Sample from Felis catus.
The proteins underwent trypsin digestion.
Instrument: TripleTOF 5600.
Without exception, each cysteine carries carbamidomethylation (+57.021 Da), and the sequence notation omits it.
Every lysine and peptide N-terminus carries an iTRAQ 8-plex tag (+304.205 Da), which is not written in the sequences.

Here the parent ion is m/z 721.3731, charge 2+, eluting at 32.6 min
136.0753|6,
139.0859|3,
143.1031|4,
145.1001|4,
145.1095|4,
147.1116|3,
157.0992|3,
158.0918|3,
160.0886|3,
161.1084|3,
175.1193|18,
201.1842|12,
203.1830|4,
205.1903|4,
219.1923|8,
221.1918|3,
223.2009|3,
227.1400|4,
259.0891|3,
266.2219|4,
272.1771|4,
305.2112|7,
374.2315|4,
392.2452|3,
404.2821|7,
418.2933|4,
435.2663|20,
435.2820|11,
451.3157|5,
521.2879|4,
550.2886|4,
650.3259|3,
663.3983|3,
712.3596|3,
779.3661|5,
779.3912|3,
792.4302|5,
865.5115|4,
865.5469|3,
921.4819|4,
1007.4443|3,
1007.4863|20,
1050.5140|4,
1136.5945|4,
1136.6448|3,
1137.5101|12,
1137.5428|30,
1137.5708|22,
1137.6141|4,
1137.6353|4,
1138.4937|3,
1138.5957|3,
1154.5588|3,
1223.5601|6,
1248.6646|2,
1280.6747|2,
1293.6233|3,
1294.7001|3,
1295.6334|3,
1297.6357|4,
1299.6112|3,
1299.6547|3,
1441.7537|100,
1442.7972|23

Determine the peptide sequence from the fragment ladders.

At charge 2+, a precursor m/z of 721.3731 gives a neutral mass of 1440.732 Da.

For the y series, read from the C-terminus and start from water plus a proton (19.018):
y1 175.1193: +156.1015 = R
y3 435.2663: +260.1470 = a gap, perhaps F + L/I
y4 550.2886: +115.0223 = D
y6 792.4302: +242.1416 = a gap, perhaps E + L/I
y7 921.4819: +129.0517 = E
y8 1050.5140: +129.0321 = E
Interval from the last y ion to the full peptide (MH+): 391.22 = S with the terminal +304.21

Starting from a proton (1.007), the b series reads from the N-terminus:
b1 392.2452: +391.2379 = S with the terminal +304.21
b2 521.2879: +129.0427 = E
b3 650.3259: +129.0380 = E
b4 779.3661: +129.0402 = E
b6 1007.4863: +228.1202 = a gap, perhaps D + L/I, or E + V
b7 1154.5588: +147.0725 = F
Remaining mass between the last b ion and MH+ - H2O: 269.17 = a gap, perhaps L/I + R

Across the two ladders, b 779.3661 to the complement of y 550.2886: 113.09 = L/I
Across the two ladders, b 1154.5588 to the complement of y 175.1193: 113.07 = L/I

Record: peptide SEEEIDFLR, matched; mass 1440.740 Da, calculated. The ladders do not distinguish L from I.

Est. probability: 99%
Assignments:
158.0918: y1-NH3
175.1193: y1
305.2112: tag ion
392.2452: b1
435.2663: y3
521.2879: b2
550.2886: y4
650.3259: b3
712.3596: precursor-H2O 2+
779.3661: b4
792.4302: y6
921.4819: y7
1007.4863: b6
1050.5140: y8
1154.5588: b7
1441.7537: precursor